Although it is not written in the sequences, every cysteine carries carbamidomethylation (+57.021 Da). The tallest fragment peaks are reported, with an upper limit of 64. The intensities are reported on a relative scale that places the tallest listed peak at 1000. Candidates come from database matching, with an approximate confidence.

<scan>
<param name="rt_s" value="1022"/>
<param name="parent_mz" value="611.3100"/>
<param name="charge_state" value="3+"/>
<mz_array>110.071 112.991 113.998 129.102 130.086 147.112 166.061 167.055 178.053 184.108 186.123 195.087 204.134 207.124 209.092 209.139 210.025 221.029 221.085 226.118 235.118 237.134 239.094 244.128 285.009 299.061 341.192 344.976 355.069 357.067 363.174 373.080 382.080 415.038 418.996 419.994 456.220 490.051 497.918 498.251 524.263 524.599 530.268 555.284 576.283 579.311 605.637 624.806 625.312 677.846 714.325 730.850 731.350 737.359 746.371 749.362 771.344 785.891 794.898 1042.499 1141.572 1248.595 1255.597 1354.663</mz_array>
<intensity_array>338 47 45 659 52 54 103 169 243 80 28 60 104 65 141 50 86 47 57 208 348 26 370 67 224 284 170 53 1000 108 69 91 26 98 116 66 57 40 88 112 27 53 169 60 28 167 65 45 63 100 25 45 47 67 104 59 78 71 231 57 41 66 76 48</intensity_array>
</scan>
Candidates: unassigned
Neutral mass: 1830.908 Da

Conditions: The sample is from Homo sapiens. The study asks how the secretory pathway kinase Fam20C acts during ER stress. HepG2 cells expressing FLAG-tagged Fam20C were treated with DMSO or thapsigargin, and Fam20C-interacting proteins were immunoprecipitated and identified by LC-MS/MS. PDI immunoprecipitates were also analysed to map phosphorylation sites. Experimental condition: strain: HepG2; material: cells; genotype: FLAG-tagged Fam20C overexpression; extract: anti-FLAG immunoprecipitation, in-gel digest. Proteolysis: trypsin. The measurements used Q Exactive as the mass spectrometer and HCD for fragmentation.